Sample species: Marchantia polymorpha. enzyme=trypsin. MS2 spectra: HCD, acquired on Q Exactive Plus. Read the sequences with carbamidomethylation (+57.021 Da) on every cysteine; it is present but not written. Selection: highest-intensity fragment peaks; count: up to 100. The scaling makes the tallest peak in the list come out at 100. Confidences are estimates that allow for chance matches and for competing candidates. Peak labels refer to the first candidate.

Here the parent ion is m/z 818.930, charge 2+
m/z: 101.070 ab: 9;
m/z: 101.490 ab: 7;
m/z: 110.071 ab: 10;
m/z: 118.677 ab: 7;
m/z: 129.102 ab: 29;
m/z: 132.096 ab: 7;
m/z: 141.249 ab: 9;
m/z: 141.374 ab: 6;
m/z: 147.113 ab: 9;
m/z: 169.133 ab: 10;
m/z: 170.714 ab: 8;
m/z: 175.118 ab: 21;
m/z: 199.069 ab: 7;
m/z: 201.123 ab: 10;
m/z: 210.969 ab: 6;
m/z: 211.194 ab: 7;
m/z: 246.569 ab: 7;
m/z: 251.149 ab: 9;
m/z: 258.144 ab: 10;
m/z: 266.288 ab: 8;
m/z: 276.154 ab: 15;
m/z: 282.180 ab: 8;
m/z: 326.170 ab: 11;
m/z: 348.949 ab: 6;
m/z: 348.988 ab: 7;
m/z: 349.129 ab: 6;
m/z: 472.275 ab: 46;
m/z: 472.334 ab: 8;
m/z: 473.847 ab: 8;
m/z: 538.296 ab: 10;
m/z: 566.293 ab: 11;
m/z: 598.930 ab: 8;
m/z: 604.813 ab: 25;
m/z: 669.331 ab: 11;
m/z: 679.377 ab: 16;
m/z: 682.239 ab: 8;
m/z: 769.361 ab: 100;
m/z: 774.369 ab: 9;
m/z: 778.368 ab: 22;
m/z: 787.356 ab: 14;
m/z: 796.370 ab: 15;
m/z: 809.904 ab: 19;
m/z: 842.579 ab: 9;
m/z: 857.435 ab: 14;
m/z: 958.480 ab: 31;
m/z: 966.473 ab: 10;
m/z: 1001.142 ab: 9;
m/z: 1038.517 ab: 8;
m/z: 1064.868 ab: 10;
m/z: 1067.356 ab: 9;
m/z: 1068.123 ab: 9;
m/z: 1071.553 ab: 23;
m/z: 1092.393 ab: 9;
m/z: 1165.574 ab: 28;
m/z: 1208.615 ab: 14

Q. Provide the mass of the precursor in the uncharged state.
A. 1635.845 Da, i.e. (m/z − 1.00728) × 2.

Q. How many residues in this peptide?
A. 15 residues.

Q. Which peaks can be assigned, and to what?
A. imm Q (101.070), imm H (110.071), y1-H2O (129.102), y1 (147.113), b2 (201.123), y2-H2O (258.144), y2 (276.154), b3-H2O (282.180), PVE internal (326.170), y4 (472.275), a5 (538.296), b5 (566.293), y11(2+) (604.813), y12(2+) (669.331), b6 (679.377), y8 (857.435), y9 (958.480), b9 (966.473), y10 (1071.553), b11 (1165.574), y11 (1208.615)

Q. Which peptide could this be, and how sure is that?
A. VTVEHLTGEAQPVEK
Assignment confidence: 0.99